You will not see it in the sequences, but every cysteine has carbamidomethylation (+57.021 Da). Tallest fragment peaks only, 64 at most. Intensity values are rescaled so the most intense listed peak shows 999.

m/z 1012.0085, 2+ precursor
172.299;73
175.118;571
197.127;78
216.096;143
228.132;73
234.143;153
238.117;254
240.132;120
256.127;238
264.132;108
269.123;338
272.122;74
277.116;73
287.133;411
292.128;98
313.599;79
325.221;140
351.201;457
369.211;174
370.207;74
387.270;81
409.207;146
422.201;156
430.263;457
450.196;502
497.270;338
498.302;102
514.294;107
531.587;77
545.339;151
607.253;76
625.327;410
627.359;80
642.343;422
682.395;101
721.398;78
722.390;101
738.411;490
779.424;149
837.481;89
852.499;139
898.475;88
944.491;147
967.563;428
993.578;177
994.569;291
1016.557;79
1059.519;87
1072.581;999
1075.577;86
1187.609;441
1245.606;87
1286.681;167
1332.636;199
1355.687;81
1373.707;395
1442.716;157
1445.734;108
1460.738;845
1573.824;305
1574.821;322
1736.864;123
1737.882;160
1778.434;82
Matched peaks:
545.339  y(4)
682.395  y(5) +H
852.499  y(7) +LG
1072.581  y(9) +GY
1187.609  y(10) +D
1286.681  y(11) +V
1373.707  y(12) +S
1460.738  y(13) +S
1573.824  y(14) +I
287.133  b(3) +ASQ
450.196  b(4) +Y
721.398  y(6)-H2O
722.390  y(6)-NH3
1355.687  y(12)-H2O
1442.716  y(13)-H2O
269.123  b(3)-H2O
422.201  a(4)
272.122  internal-VDG
1574.821  y(14) isotope
Top candidate: ASQYISSVDGYLGHRLEK - 99%
Mods: none | Molecular formula: C89H139N25O29 | Precursor mass error: -7.2 ppm | Intensity explained: 42% | Protein: Antibiotic biosynthesis monooxygenase (Fjoh_3494, A5FE70) | Species: Flavobacterium johnsoniae | Observed mass: 2022.002 Da | Order taken from the database: A1-Q3, G10-Y11, L12-G13, R15-K18

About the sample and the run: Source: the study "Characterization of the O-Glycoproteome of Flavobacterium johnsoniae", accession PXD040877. Sample organism: Flavobacterium johnsoniae UW101. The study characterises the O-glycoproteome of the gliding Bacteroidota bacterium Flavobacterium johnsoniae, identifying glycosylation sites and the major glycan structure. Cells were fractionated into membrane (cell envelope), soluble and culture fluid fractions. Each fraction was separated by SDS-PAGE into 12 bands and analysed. Conditions of this sample: strain: UW101; material: soluble fraction; extract: SDS-PAGE gel bands, trypsin digest. For digestion, trypsin was used. Run on Orbitrap Fusion Lumos.